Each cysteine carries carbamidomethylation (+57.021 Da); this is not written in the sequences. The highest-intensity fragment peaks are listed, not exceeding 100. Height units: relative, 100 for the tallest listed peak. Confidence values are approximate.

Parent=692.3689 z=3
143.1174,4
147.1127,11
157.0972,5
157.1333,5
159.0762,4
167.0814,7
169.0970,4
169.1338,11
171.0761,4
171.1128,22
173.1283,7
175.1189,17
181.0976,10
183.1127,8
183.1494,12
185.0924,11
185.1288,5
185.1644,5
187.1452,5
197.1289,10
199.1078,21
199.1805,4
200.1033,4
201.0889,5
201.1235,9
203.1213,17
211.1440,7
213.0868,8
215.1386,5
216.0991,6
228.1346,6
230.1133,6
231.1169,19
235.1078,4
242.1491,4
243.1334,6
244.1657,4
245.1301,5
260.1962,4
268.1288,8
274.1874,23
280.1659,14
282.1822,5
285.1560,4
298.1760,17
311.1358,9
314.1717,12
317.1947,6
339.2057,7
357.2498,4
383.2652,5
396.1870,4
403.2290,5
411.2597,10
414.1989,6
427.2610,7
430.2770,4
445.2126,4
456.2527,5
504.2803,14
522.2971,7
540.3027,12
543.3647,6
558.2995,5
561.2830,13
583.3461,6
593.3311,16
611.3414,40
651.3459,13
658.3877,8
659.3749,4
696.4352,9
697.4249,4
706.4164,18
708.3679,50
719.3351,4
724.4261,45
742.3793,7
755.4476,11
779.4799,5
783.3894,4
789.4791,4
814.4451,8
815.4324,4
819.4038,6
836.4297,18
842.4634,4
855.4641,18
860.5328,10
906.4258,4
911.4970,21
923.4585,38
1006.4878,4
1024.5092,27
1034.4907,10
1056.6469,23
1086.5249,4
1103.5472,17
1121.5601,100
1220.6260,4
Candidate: PSILEALMVPTSQGFTEVR
How sure: 99%
Also possible: none
Molecular formula: C92H151N23O29S; Monoisotopic mass: 2074.0769 Da; Mass error: +3.8 ppm; Protein match: Protein Niban 2 (NIBAN2, Q96TA1); Taxon: Homo sapiens; Precursor neutral mass: 2074.085 Da
Ion assignments: y1 at 175.1189 | y2 at 274.1874 | y3 at 403.2290 | y4 at 504.2803 | y5 at 651.3459 | y6 at 708.3679 | y7 at 836.4297 | y8 at 923.4585 | y9 at 1024.5092 | y10 at 1121.5601 | y10 2+ at 561.2830 | y11 at 1220.6260 | b2 at 185.0924 | b3 at 298.1760 | b4 at 411.2597 | b5 at 540.3027 | b6 at 611.3414 | b7 at 724.4261 | b8 at 855.4641 | y7-NH3 at 819.4038 | y8-NH3 at 906.4258 | y9-H2O at 1006.4878 | y10-H2O at 1103.5472 | b2-H2O at 167.0814 | b3-H2O at 280.1659 | b5-H2O at 522.2971 | b6-H2O at 593.3311 | b7-H2O at 706.4164 | a2 at 157.0972 | a4 at 383.2652 | a6 at 583.3461 | int(AL-CO) at 157.1333 | int(VP-CO) at 169.1338 | int(PT-CO) at 171.1128 | int(SI-CO) at 173.1283 | int(PT-H2O) at 181.0976 | int(SI-H2O) at 183.1127 | int(AL) at 185.1288 | int(VP) at 197.1289 | int(PT) at 199.1078 | int(EA) at 201.0889 | int(SI) at 201.1235 | int(MV-CO) at 203.1213 | int(LE-CO) at 215.1386 | int(SQ) at 216.0991 | int(MV) at 231.1169 | int(LE) at 243.1334 | int(LM) at 245.1301 | int(LEA) at 314.1717 | int(PTSQ) at 414.1989 | int(EALM) at 445.2126

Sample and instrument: Species: Homo sapiens. Single-run proteomic profiling of ovarian cancer cell lines, immortalized ovarian surface epithelial cells, primary fallopian tube epithelial cells and high-grade serous ovarian tumours. Cell lines fall into epithelial, clear cell and mesenchymal proteome groups, compared with tumour tissue. Recorded for this sample: material: cell line; strain: OVCAR5. The fragmentation method was HCD.